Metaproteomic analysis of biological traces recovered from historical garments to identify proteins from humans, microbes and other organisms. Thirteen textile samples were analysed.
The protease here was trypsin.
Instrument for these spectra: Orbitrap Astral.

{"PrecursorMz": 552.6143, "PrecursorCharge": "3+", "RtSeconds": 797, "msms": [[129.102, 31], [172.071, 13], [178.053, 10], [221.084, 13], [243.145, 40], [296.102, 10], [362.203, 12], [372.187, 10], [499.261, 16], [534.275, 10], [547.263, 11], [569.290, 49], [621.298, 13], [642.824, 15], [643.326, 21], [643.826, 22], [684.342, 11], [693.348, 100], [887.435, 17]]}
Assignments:
y1-H2O 129.102
b3 172.071
y3 362.203
b5 372.187
y4 499.261
y10²⁺ 569.290
y11²⁺ 642.824
y11²⁺ 13C 643.326
y11²⁺ 13C2 643.826
y12-H2O²⁺ 684.342
y12²⁺ 693.348
Match: GGGVTFAARPQDHSQK
Conf.: good
Matched intensity: 71%; Cleavages seen: 6 of 15; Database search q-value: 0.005